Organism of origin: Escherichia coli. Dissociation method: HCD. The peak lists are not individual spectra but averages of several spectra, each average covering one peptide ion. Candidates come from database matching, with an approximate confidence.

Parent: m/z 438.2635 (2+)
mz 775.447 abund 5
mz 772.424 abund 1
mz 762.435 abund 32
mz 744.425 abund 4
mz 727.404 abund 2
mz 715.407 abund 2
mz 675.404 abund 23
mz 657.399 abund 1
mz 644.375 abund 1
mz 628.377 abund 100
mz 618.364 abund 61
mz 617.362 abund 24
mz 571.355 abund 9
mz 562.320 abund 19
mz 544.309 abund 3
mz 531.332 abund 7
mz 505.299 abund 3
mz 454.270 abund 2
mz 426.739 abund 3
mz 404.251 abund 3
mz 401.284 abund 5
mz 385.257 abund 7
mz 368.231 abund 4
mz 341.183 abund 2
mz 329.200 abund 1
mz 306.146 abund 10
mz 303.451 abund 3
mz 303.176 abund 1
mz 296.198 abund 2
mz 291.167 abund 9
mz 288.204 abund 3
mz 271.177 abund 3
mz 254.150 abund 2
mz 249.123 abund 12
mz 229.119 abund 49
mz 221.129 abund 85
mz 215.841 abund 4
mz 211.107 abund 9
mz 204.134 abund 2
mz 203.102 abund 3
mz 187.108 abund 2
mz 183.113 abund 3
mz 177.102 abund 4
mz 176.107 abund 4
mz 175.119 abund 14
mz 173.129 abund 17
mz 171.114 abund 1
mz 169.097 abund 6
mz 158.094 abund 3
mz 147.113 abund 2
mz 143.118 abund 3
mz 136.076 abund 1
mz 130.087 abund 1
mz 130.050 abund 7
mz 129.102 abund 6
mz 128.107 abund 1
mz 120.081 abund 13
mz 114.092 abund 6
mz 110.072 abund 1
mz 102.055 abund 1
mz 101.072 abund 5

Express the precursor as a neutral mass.
874.512 Da, which is the difference m/z − 1.00728 multiplied by 2.

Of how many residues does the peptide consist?
It has 9 residues.

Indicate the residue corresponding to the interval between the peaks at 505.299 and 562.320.
The match is glycine (G): gap 57.021, residue mass 57.021.

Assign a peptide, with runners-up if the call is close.
ISLGTLSGK
Confidence in the match: 0.99

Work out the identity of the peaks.
- 129.10: y1-H2O
- 130.09: y1-NH3
- 147.11: y1
- 173.13: a2
- 183.11: b2-H2O
- 187.11: y2-NH3
- 204.13: y2
- 291.17: y3
- 296.20: b3-H2O
- 329.20: y7-H2O^2
- 404.25: y4
- 454.27: b5-H2O
- 505.30: y5
- 544.31: y6-H2O
- 562.32: y6
- 657.40: y7-H2O
- 675.40: y7
- 744.43: y8-H2O
- 762.44: y8